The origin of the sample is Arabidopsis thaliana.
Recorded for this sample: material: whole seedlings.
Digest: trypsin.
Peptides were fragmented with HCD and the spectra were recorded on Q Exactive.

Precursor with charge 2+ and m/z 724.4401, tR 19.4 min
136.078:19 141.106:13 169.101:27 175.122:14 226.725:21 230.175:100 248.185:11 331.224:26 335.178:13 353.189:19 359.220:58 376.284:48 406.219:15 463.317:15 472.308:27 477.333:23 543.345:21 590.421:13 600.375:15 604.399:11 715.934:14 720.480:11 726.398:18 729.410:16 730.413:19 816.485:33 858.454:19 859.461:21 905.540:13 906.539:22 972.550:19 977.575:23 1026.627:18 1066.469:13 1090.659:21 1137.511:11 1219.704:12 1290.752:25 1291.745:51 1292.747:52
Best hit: [+229.1629]-ELAGEELTK[+229.1629] (prob. 0.99)
PTMs: a TMT 6/10/11-plex tag on the N-terminus and a TMT 6/10/11-plex tag on K9
Formula: C58[13C]8H112N12[15N]2O21
Monoisotopic mass: 1446.8336 Da
Mass error: +22.1 ppm
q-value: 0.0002
Observed mass: 1446.866 Da
Residues the ladder does not order: none
Peak annotations: 230.175 (cleaved tag); 331.224 (a1); 359.220 (b1); 376.284 (y1); 472.308 (b2); 477.333 (y2); 543.345 (b3); 590.421 (y3); 600.375 (b4); 715.934 (parent-NH3++); 729.410 (b5); 858.454 (b6); 905.540 (y6)